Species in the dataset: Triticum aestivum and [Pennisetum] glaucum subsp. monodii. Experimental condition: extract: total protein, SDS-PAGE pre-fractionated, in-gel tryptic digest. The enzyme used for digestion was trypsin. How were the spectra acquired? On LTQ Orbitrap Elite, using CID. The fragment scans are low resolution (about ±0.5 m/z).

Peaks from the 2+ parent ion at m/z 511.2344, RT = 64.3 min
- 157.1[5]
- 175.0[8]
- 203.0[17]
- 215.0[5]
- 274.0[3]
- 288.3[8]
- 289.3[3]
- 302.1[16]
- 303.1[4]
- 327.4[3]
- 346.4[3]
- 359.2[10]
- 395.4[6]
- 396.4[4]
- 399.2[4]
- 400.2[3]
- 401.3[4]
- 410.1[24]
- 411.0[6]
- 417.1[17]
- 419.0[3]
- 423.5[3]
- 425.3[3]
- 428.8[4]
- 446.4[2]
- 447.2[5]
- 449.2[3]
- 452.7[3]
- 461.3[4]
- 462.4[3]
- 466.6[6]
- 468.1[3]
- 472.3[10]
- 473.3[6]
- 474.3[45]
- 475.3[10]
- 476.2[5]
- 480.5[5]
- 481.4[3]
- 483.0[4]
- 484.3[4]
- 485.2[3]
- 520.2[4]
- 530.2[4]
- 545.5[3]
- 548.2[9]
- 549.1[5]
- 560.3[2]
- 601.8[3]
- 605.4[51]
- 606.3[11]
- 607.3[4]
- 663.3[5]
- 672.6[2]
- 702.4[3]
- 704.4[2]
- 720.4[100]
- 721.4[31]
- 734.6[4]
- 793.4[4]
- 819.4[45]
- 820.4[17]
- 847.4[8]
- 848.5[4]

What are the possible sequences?
SDVDMDAIR - 0.99

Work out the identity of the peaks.
y1-H2O+ (157.1), b2+ (203.0), y2+ (288.3), b3+ (302.1), y3+ (359.2), b4-H2O+ (399.2), y7++ (410.1), b4+ (417.1), y4+ (474.3), y4+ iso1 (475.3), a5+ (520.2), b5-H2O+ (530.2), b5+ (548.2), y5+ (605.4), y5+ iso1 (606.3), b6+ (663.3), y6-H2O+ (702.4), y6+ (720.4), y6+ iso1 (721.4), y7+ (819.4), y7+ iso1 (820.4), b8+ (847.4), b8+ iso1 (848.5)

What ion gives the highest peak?
It is y6+ at m/z 720.4: the last 6 residues (DMDAIR), charge 1+.

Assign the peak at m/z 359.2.
Peak at m/z 359.2, assigned y3+: the last 3 residues (AIR), charge 1+.

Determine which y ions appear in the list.
y2, y3, y4, y5, y6 and y7.